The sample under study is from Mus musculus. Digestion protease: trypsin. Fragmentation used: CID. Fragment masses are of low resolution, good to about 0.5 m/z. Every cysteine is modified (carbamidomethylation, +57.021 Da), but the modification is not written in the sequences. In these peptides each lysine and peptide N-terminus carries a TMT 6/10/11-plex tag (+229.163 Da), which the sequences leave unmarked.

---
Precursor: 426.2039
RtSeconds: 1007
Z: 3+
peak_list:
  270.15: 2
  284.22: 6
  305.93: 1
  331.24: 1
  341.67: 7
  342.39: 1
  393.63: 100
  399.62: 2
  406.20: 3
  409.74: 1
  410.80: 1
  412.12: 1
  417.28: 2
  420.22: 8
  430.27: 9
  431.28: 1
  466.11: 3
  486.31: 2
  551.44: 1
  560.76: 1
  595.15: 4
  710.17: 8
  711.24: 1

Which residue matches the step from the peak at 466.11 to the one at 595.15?
The residue matching the gap of 129.04 is glutamate (E), residue mass 129.04.

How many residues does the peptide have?
The peptide is 8 residues long.

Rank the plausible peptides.
TVHDECMR, probability 0.99

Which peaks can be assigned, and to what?
430.27: b2; 710.17: y5; 420.22: parent-H2O+++; 341.67: b4++; 284.22: b3++; 595.15: y4; 466.11: y3; 406.20: b5++; 711.24: y5 iso1; 431.28: b2 iso1

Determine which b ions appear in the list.
b2, b3, b4 and b5.

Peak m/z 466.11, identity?
The peak at m/z 466.11 is y3: the last 3 residues (CMR), charge 1+.

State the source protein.
Diacylglycerol kinase epsilon (Dgke, Q9R1C6), residues 159 to 166 (other genes whose proteins hold it: 1).

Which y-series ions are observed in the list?
y3, y4 and y5.